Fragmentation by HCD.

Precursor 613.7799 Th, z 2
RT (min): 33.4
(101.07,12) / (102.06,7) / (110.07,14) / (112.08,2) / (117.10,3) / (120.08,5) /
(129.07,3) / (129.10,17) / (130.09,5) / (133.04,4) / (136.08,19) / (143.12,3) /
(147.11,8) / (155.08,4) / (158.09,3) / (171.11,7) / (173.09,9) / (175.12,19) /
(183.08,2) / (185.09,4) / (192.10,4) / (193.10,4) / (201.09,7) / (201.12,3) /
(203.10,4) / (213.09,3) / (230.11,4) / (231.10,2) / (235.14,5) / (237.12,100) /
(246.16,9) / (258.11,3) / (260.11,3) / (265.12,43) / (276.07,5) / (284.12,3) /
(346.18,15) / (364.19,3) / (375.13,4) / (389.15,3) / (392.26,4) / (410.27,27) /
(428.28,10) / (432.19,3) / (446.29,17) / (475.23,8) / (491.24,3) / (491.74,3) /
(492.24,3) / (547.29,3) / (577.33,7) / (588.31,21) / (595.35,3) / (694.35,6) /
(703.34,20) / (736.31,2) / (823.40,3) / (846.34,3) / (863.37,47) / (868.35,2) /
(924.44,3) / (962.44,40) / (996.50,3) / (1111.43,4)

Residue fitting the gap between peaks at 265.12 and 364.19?
Measured gap 99.07 versus residue mass 99.07: a match to valine (V).

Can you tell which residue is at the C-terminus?
Arginine, symbol R.

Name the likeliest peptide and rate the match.
TYVC(cam)DLEGNR
Match confidence: near certain, 99%

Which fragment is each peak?
237.12 [a2], 863.37 [y7], 265.12 [b2], 962.44 [y8], 588.31 [y5], 703.34 [y6], 136.08 [imm. Y], 175.12 [y1], 346.18 [y3], 475.23 [y4], 102.06 [imm. E], 276.07 [internal-C(cam)D], 375.13 [internal-VC(cam)D], 133.04 [imm. C(cam)], 158.09 [y1-NH3], 260.11 [internal-VC(cam)], 846.34 [y7-NH3], 432.19 [y7++], 364.19 [b3], 389.15 [internal-C(cam)DL]